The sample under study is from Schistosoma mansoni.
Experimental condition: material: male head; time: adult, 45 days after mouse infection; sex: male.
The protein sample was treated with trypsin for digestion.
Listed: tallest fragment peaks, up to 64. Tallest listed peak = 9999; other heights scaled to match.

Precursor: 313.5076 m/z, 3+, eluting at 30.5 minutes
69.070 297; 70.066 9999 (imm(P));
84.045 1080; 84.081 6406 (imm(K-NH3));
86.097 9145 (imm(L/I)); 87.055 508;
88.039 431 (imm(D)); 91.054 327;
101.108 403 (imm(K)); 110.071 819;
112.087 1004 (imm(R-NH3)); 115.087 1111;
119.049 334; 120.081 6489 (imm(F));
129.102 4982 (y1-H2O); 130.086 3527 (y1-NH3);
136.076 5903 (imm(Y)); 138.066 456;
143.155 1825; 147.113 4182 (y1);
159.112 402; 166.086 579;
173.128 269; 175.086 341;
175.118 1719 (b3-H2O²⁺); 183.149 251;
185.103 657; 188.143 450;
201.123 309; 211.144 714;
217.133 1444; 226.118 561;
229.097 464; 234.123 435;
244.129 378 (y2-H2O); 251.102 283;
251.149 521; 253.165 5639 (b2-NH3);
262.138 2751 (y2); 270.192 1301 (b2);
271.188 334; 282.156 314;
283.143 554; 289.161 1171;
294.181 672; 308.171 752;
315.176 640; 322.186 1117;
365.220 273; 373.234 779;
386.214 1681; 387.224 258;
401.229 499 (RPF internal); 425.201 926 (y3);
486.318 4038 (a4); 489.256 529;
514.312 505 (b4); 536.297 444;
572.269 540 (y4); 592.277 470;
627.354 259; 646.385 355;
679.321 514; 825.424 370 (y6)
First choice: LRPFYDK (99%)
PTMs: none | Molecular formula: C45H67N11O11 | Intensity explained: 74% | Cleavages seen: 6 of 6 | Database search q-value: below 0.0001